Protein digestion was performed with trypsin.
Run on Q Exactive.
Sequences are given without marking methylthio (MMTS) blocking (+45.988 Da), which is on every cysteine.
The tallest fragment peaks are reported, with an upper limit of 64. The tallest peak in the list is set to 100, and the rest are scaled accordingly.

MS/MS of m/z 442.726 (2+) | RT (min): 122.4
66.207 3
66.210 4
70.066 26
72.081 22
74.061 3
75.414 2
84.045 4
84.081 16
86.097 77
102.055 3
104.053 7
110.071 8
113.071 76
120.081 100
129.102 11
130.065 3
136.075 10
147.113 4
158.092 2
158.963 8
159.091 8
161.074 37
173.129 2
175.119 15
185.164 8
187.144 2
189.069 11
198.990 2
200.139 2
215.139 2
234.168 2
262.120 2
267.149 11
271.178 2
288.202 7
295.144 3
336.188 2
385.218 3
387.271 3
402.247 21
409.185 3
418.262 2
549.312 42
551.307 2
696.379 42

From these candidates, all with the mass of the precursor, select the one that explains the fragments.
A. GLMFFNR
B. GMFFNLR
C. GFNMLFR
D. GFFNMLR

Answer: B, GMFFNLR.

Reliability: 99%
Peaks accounted for: 175.119 y1+; 288.202 y2+; 402.247 y3+; 549.312 y4+; 696.379 y5+; 189.069 b2+; 158.092 y1-NH3+; 271.178 y2-NH3+; 385.218 y3-NH3+; 161.074 a2+; 262.120 int(FN); 267.149 int(FF-CO); 295.144 int(FF); 409.185 int(FFN); 86.097 Imm-L/I; 104.053 Imm-M; 120.081 Imm-F